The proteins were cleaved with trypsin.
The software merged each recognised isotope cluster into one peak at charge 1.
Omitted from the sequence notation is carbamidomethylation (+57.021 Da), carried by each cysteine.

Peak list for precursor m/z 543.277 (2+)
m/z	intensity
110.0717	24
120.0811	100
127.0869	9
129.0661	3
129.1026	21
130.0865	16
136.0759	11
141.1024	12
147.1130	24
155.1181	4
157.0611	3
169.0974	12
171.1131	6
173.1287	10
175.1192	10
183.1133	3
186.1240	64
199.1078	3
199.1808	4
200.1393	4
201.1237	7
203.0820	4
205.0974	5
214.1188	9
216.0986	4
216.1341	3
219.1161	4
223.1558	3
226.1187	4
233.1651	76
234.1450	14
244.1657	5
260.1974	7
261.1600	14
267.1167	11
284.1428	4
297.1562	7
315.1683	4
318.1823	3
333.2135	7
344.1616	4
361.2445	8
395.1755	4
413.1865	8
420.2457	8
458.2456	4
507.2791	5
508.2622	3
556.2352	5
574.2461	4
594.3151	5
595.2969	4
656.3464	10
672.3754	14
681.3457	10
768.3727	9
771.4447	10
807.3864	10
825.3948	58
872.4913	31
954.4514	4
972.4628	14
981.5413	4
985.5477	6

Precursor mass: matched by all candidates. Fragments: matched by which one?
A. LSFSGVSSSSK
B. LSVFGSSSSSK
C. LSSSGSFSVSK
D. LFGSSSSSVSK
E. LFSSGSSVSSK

Best fit: D

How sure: 0.99
Assignments: {"147.1130": "y1 +K", "234.1450": "y2 +S", "333.2135": "y3 +V", "420.2457": "y4 +S", "507.2791": "y5 +S", "594.3151": "y6 +S", "681.3457": "y7 +S", "768.3727": "y8 +S", "825.3948": "y9 +G", "972.4628": "y10 +F", "261.1600": "b2 +LF", "318.1823": "b3 +G", "129.1026": "y1-18", "130.0865": "y1-17", "216.1341": "y2-18", "807.3864": "y9-18", "954.4514": "y10-18", "233.1651": "a2", "205.0974": "int(FG)", "120.0811": "immonium F"}